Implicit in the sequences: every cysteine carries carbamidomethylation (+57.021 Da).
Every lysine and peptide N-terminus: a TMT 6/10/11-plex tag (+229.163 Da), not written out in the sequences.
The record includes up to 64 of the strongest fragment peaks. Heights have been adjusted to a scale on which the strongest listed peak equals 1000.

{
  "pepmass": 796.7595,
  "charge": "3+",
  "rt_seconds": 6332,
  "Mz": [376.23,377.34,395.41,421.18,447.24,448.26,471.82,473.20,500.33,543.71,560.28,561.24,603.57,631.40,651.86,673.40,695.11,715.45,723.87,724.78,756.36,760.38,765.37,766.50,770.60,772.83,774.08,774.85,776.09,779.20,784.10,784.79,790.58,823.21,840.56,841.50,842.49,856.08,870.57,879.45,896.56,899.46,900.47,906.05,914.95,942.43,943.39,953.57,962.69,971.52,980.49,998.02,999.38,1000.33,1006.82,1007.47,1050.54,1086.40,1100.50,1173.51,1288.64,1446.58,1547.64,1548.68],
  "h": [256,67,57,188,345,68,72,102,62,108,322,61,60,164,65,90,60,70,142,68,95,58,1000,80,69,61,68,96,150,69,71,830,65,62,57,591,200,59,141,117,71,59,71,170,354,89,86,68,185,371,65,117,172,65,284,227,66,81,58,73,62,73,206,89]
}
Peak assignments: 376.23: y1 +K, 447.24: y2 +A, 631.40: y4 +AI, 841.50: y6 +PL, 421.18: y6²⁺, 942.43: y7 +T, 471.82: y7²⁺, 1100.50: y9 +GT, 651.86: y11²⁺ +SD, 473.20: b3 +N[Deamidated]GA, 900.47: b7, 999.38: b8 +V, 1086.40: b9 +S, 543.71: b9²⁺, 1173.51: b10 +S, 1288.64: b11 +D, 673.40: b12²⁺ +G, 1446.58: b13 +T, 723.87: b13²⁺, 1547.64: b14 +T, 774.85: b14²⁺, 879.45: b16²⁺ +PL, 971.52: b18²⁺ +AI, 1006.82: b19²⁺ +A, 765.37: b14-H2O²⁺, 870.57: b16-H2O²⁺, 962.69: b18-H2O²⁺, 998.02: b19-H2O²⁺, 560.28: b4 or y3, 906.05: b17-H2O²⁺ or y16-H2O²⁺, 914.95: y16²⁺ or b17²⁺, 377.34: y1 13C, 448.26: y2 13C, 842.49: y6 13C, 1000.33: b8 13C, 1548.68: b14 13C
Top candidate: N[Deamidated]GASPNEVSSDGTTPLAIAK (good)
Mods: deamidation on N1
Molecular formula: C96[13C]8H172N24[15N]2O37
Protein match: Ankyrin-1 (ANK1, P16157)
Residues: 756-775
Protein's organism: Homo sapiens
Precursor neutral mass: 2387.257 Da
Order taken from the database: N1-A3, S4-E7, P15-L16, A17-I18

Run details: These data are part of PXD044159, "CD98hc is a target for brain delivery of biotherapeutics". Biological source: Homo sapiens. The proteins were cleaved with trypsin. For these measurements the instrument was Orbitrap Fusion and fragmentation was done by CID. Fragment masses are of low resolution, good to about 0.5 m/z.